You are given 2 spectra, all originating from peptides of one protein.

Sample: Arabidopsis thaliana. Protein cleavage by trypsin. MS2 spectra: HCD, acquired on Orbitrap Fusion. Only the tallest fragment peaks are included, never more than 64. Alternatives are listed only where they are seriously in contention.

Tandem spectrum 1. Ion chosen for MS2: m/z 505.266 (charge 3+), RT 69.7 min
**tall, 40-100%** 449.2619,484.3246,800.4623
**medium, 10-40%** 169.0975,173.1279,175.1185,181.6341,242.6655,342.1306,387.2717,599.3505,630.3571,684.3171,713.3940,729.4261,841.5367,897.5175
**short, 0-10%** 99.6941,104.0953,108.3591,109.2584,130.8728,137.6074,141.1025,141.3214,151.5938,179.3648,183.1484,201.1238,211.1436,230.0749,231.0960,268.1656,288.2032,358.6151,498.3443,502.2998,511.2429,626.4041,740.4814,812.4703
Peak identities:
ion	m/z
y4	484.3246
y6	713.3940
y4(2+)	242.6655
y1	175.1185
y3	387.2717
y5	599.3505
b3-H2O	342.1306
b7-H2O	684.3171
y7	812.4703
y2	288.2032
a2	231.0960
Proposed peptides:
1. EETAGLTVNDPVLR	99%

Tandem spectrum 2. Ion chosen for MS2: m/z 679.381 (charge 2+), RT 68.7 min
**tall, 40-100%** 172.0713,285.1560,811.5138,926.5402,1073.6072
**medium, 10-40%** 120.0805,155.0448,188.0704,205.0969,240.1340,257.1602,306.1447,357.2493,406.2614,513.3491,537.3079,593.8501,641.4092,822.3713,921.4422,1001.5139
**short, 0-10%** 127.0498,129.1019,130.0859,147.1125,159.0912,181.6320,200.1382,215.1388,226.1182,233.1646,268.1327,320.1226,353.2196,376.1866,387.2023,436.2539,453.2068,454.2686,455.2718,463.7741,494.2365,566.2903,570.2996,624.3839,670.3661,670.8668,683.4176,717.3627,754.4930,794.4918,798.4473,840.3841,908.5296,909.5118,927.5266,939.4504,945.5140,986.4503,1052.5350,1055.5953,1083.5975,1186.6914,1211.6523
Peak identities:
ion	m/z
y9	1073.6072
y7	811.5138
y8	926.5402
b2	172.0713
b3	285.1560
y9(2+)	537.3079
y5	641.4092
a3	257.1602
y10(2+)	593.8501
y4	513.3491
y3	357.2493
y7(2+)	406.2614
b2-NH3	155.0448
imm F	120.0805
b9	1001.5139
precursor-NH3(2+)	670.8668
y6	754.4930
y8-NH3	909.5118
y1	147.1125
y9-H2O	1055.5953
y10	1186.6914
int. GIQR	455.2718
y8-H2O	908.5296
b7	717.3627
y7-NH3	794.4918
y8(2+)	463.7741
b11	1211.6523
int. IFD	376.1866
y1-H2O	129.1019
y1-NH3	130.0859
y5-NH3	624.3839
int. FDG	320.1226
Proposed peptides:
1. GNIFDGIQRPLK	99%

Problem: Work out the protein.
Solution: V-type proton ATPase catalytic subunit A (VHA-A, O23654).

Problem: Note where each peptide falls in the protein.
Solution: EETAGLTVNDPVLR (71-84), GNIFDGIQRPLK (99-110).

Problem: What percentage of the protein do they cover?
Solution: The peptides include 26 of the 623 residues of the protein (4%).